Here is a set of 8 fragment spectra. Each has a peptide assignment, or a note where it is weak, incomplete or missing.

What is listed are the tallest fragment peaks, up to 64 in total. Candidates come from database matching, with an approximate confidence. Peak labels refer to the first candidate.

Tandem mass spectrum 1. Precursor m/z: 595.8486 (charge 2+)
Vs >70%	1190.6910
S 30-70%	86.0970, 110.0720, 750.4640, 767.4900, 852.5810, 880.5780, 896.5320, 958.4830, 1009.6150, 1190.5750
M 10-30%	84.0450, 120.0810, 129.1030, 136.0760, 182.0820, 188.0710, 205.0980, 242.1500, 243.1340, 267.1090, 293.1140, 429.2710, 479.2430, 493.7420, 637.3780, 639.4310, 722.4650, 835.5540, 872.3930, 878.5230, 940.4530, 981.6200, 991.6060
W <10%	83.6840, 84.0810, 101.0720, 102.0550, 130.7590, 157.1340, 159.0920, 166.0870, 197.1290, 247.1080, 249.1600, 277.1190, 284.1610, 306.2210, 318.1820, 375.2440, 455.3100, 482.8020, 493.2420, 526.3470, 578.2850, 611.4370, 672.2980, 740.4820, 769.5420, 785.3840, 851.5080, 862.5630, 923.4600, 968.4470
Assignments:
mz,ion
84.0450,imm. E-H2O
84.0810,imm. K-NH3
86.0970,imm. L/I
101.0720,imm. Q
102.0550,imm. E
136.0760,imm. Y
182.0820,y1
293.1140,y2-H2O
375.2440,b7-H2O^2+
455.3100,b4
526.3470,b5
611.4370,a6
639.4310,b6
750.4640,b7-NH3
767.4900,b7
852.5810,a8
862.5630,b8-H2O
880.5780,b8
981.6200,a9
991.6060,b9-H2O
1009.6150,b9
1190.6910,p
Leading candidate: GRIKAIQLEY (confidence 99%)
From protein: 26S proteasome non-ATPase regulatory subunit 3 (PSMD3, O43242)

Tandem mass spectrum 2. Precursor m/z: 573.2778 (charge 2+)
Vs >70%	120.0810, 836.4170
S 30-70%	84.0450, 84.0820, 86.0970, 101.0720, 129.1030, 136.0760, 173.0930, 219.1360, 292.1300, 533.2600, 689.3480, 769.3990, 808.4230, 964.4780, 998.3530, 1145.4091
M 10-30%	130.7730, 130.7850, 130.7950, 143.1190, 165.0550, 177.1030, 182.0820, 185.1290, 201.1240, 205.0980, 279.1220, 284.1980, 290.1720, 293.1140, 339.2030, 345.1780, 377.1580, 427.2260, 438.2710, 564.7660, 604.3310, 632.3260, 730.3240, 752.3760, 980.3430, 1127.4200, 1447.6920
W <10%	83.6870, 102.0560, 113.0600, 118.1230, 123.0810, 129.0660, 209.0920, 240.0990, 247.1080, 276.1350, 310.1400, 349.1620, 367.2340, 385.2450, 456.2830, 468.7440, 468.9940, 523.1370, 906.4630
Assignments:
mz,ion
84.0450,a1
101.0720,imm. Q
120.0810,imm. F
136.0760,imm. Y
177.1030,int(GF-CO)
182.0820,y1
205.0980,int(GF)
240.0990,b2
276.1350,int(FQ)
292.1300,y2-H2O
293.1140,y2-NH3
310.1400,y2
345.1780,b6^2+
349.1620,a3
377.1580,b3
533.2600,b4
564.7660,p-NH3^2+
604.3310,a5
632.3260,b5
689.3480,b6
752.3760,y6-NH3
769.3990,y6
808.4230,a7
836.4170,b7
906.4630,y7
964.4780,b8
Leading candidate: (-17.03)-QQHRVGFQY (confidence 99%)
From protein: YLP motif-containing protein 1 (YLPM1, P49750)

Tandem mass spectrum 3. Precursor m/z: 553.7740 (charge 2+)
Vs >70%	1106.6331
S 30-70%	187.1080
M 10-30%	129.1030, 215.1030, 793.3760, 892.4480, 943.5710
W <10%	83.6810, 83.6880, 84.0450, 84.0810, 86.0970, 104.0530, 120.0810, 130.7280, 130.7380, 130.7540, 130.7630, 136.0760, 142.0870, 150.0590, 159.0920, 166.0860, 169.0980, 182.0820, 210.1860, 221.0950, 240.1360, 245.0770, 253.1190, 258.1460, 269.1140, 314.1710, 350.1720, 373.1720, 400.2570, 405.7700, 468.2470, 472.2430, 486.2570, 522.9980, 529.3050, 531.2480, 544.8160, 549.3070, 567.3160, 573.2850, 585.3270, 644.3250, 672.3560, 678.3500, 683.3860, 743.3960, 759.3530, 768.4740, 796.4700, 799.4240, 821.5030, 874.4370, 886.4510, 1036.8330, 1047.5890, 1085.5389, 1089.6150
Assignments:
mz,ion
84.0450,imm. E-H2O
84.0810,imm. K-NH3
86.0970,imm. L/I
104.0530,imm. M
150.0590,y1
187.1080,a2
215.1030,b2
221.0950,y2
314.1710,b3
373.1720,int(DEK)
400.2570,int(KISA)
472.2430,int(VDEK)
486.2570,int(DEKI)
549.3070,y5
678.3500,y6
793.3760,y7
799.4240,b7
874.4370,y8-H2O
886.4510,b8
892.4480,y8
Leading candidate: DVVDEKISAM (confidence 99%)
From protein: Trafficking protein particle complex subunit 2-like protein (TRAPPC2L, Q9UL33)

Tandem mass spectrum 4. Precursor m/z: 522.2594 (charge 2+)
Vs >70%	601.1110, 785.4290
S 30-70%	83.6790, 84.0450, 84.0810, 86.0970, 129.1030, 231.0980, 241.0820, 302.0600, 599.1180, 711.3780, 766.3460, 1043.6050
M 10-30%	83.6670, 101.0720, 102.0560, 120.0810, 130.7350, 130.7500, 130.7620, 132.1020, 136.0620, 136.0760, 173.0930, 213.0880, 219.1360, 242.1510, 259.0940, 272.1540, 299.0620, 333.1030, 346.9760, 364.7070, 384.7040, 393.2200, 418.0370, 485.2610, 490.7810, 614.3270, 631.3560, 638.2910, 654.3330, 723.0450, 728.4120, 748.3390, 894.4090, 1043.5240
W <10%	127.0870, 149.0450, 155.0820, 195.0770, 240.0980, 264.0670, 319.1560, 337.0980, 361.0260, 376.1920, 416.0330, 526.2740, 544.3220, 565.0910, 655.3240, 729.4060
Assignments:
mz,ion
84.0450,imm. E-H2O
86.0970,imm. L/I
101.0720,imm. Q
102.0560,a1
132.1020,y1
231.0980,a2
241.0820,b2-H2O
242.1510,y2-H2O
259.0940,b2
364.7070,y6^2+
384.7040,y7-NH3^2+
393.2200,y7^2+
544.3220,y4
614.3270,y5-NH3
631.3560,y5
638.2910,b6-H2O
711.3780,y6-NH3
728.4120,y6
766.3460,b7-H2O
785.4290,y7
894.4090,b8-H2O
Leading candidate: EEGPSRQQL (confidence 99%)
From protein: Focadhesin (FOCAD, Q5VW36)

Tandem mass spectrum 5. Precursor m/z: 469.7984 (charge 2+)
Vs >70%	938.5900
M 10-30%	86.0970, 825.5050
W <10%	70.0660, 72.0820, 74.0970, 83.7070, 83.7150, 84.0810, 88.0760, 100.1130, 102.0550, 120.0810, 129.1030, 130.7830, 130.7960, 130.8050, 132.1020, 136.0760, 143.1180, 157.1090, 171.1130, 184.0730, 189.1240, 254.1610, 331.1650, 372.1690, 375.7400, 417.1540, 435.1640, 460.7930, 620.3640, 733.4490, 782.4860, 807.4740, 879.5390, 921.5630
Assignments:
mz,ion
70.0660,imm. P
72.0820,imm. V
86.0970,imm. L/I
132.1020,y1
254.1610,b2
460.7930,p-H2O^2+
620.3640,b6-NH3
782.4860,y8
938.5900,p
Leading candidate: RPGGRLVAL (confidence 70%) or RVPGALRGL (confidence 15%)
The fragments do not clearly separate these candidates.

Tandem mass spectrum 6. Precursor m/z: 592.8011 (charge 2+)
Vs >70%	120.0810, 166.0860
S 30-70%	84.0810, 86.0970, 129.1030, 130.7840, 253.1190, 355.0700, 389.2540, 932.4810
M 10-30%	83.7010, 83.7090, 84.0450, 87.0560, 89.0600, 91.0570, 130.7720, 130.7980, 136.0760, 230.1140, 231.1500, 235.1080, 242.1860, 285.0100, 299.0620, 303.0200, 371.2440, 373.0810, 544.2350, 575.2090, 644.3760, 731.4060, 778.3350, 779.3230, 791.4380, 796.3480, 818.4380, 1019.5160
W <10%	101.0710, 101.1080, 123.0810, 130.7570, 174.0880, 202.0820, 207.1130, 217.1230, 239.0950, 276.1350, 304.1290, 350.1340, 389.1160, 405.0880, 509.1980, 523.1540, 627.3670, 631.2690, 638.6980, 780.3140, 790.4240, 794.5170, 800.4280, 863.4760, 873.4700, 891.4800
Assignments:
mz,ion
84.0810,imm. K-NH3
86.0970,imm. L/I
87.0560,imm. N
101.1080,a1
120.0810,imm. F
166.0860,y1
174.0880,int(SN-CO)
202.0820,int(SN)
235.1080,y2-H2O
242.1860,b2
253.1190,y2
350.1340,y3-NH3
371.2440,b3-H2O
389.2540,b3
544.2350,int(PSASSN)
644.3760,b6
731.4060,b7
778.3350,y8-H2O
779.3230,y8-NH3
796.3480,y8
800.4280,b8-H2O
818.4380,b8
932.4810,b9
1019.5160,b10
Leading candidate: KLFPSASSNSF (confidence 99%)
From protein: C3a anaphylatoxin chemotactic receptor (C3AR1, Q16581)

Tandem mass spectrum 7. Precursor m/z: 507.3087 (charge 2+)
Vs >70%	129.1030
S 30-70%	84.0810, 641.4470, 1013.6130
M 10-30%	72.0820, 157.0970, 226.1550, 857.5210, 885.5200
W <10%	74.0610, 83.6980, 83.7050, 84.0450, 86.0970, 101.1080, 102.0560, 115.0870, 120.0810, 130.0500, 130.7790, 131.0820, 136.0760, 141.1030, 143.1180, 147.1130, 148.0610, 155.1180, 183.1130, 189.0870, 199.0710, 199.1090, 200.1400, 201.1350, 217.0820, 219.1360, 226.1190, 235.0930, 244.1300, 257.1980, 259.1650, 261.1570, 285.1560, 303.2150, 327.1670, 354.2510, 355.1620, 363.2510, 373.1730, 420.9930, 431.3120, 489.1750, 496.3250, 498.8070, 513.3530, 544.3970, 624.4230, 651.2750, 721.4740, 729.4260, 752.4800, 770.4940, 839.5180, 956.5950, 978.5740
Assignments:
mz,ion
72.0820,imm. V
84.0450,imm. E-H2O
84.0810,imm. K-NH3
86.0970,imm. L/I
101.1080,imm. K
102.0560,imm. E
129.1030,a2
147.1130,y1
157.0970,b2
189.0870,int(SE-CO)
199.0710,int(SE-H2O)
217.0820,int(SE)
226.1190,b3-H2O
244.1300,b3
303.2150,y2
355.1620,b4-H2O
373.1730,b4
431.3120,y3
544.3970,y4
624.4230,y5-NH3
641.4470,y5
752.4800,y6-H2O
770.4940,y6
839.5180,y7-H2O
857.5210,y7
956.5950,y8
1013.6130,p
Leading candidate: GVSEPLKRK (confidence 99%)
From protein: Myeloperoxidase (MPO, P05164)

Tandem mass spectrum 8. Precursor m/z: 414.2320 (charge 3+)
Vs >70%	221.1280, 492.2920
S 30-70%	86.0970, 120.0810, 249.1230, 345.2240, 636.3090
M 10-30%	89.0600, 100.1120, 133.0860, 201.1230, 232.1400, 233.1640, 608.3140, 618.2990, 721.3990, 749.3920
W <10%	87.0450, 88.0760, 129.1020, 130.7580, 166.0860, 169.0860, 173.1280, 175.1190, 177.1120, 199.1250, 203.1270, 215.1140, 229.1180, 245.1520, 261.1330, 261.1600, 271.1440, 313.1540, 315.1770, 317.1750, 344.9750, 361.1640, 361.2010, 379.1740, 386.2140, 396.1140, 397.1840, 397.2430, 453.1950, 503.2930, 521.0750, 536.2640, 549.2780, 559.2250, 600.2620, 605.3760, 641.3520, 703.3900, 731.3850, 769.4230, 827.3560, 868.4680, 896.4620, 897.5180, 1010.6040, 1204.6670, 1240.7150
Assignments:
mz,ion
86.0970,imm. L/I
120.0810,imm. F
173.1280,int(SI-CO)
175.1190,y1
201.1230,int(SI)
215.1140,y2-NH3
221.1280,int(FT-CO)
232.1400,y2
233.1640,int(IF-CO)
249.1230,int(FT)
261.1600,int(IF)
345.2240,y3
492.2920,y4
549.2780,b5
605.3760,y5
608.3140,a6
618.2990,b6-H2O
636.3090,b6
721.3990,a7
731.3850,b7-H2O
749.3920,b7
868.4680,a8
896.4620,b8
Leading candidate: SRFTGSIFIGR (confidence 99%)
From protein: 5'-3' exoribonuclease 1 (XRN1, Q8IZH2)

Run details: The sample material stems from Homo sapiens. No protease was added before measurement. Data were collected on Q Exactive HF.